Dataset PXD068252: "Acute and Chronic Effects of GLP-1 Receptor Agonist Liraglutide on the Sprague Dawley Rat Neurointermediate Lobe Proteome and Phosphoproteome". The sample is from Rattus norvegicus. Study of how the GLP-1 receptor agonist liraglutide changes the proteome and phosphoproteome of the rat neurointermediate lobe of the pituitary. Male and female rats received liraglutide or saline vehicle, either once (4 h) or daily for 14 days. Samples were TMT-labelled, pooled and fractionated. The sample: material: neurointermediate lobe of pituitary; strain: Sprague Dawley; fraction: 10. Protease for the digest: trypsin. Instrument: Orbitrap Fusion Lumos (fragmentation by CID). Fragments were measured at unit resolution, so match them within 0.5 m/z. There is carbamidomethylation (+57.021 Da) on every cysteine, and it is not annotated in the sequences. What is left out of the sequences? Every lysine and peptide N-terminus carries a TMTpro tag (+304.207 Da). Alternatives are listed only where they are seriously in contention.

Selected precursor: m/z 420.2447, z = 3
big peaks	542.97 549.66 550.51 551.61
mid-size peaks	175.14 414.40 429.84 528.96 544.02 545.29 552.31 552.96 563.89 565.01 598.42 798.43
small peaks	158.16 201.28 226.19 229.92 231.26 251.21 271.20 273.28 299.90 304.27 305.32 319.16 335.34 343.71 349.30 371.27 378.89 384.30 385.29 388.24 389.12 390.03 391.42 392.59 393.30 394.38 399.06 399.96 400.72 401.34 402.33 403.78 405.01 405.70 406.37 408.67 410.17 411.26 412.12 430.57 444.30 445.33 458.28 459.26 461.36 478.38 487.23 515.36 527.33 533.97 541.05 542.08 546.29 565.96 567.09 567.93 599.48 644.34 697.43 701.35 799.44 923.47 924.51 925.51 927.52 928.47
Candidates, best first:
1) RPGVSGPER - high
Modifications: only the fixed ones
Chemical formula: C47[13C]7H92N16[15N]2O16
Mass error: +0.7 ppm
Matched intensity: 37%
Cleavages seen: 6 of 8
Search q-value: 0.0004
Protein match: Huntingtin-associated protein 1 (Hap1, P54256)
Taxon: Rattus norvegicus
Observed mass: 1257.712 Da
Residues whose order the peaks leave open: P2-V4
Annotation: 542.97 (b(8)^2), 545.29 (y(5)), 175.14 (y(1)), 429.84 (b(6)^2), 798.43 (y(8)), 598.42 (b(3)-17), 414.40 (parent-18^3), 458.28 (y(4)), 231.26 (b(1)^2), 399.96 (y(8)^2), 546.29 (y(5) iso1), 799.44 (y(8) iso1), 478.38 (b(7)^2), 158.16 (y(1)-17), 697.43 (b(4)-17), 461.36 (b(1)), 201.28 (y(3)^2), 459.26 (y(4) iso1), 599.48 (b(3)-17 iso1)